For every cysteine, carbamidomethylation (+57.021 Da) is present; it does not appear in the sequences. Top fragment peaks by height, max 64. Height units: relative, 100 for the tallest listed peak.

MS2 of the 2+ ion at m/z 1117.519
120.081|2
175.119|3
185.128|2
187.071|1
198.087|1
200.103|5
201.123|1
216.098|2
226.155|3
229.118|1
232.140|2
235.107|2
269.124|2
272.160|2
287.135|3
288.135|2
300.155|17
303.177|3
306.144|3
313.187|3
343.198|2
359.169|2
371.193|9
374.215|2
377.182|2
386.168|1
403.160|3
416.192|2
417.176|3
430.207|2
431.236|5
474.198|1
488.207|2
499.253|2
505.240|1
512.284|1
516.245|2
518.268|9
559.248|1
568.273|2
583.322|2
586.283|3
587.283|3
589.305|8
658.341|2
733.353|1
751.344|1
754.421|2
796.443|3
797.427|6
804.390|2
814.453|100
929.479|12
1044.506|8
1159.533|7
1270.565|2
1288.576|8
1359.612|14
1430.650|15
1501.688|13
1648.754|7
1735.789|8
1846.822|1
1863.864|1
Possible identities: {"ADIAQSFAAAEDDDPKASGAAGR": "99%"}
Mods: none | Share of listed intensity explained: 91% | Organism: Treponema denticola | Order not fixed by the main ion series: A1-D2, P15-K16
Annotated peaks: 120.08: Imm-F, 175.12: y1, 185.13: internal IA, 187.07: b2, 198.09: internal QS-18, 200.10: internal AQ, 201.12: internal DI-28, 216.10: internal QS, 226.16: internal PK, 229.12: internal DI, 232.14: y2, 235.11: internal SF, 269.12: internal AQS-18, 272.16: a3, 287.14: internal AQS, 288.14: internal SFA-18, 300.16: b3, 303.18: y3, 306.14: internal SFA, 313.19: internal IAQ, 343.20: a4, 371.19: b4, 374.22: y4, 377.18: internal SFAA, 431.24: y5, 499.25: b5, 512.28: internal PKASGA, 518.27: y6, 568.27: b6-18, 586.28: b6, 589.31: y7, 733.35: b7, 751.34: y16^2, 796.44: y9-18, 797.43: y9-17, 804.39: b8, 814.45: y9, 929.48: y10, 1044.51: y11, 1159.53: y12, 1270.57: y13-18, 1288.58: y13, 1359.61: y14, 1430.65: y15, 1501.69: y16, 1648.75: y17, 1735.79: y18, 1846.82: y19-17

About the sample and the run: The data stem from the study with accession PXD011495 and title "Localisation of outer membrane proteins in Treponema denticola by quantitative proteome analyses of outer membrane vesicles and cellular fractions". Sample organism: Treponema denticola ATCC 35405. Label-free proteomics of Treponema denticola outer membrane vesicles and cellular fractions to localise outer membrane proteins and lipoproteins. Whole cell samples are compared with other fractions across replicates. Digestion: trypsin. Instrument = Q Exactive.